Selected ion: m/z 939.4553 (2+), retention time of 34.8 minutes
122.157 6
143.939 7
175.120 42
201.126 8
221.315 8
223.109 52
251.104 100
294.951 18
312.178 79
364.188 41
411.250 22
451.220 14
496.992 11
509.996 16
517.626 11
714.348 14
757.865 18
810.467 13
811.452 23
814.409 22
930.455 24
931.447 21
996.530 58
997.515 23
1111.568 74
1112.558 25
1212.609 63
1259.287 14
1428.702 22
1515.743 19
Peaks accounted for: 175.120 y1; 312.178 y2; 411.250 y3; 810.467 y7; 996.530 y9; 1111.568 y10; 1212.609 y11; 714.348 y13 2+; 757.865 y14 2+; 814.409 y15 2+; 251.104 b2; 364.188 b3; 451.220 b4; 223.109 a2; 930.455 prec-H2O 2+; 201.126 internal IS
Proposed sequence: SYISSQTN[+0.9840]GETGQLVHR 0.95
Modifications: deamidation on N8; Formula: C78H124N24O30; Explained intensity: 74%; Source protein: Glycophorin-B (GYPB, P06028); Position in protein: 38-54; Protein's organism: Homo sapiens; Order taken from the database: S1-Y2, S5-Q6, G9-E10, T11-L14

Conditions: The sample analysed here came from Homo sapiens. Proteins were cut into peptides with trypsin. Fragmentation: HCD.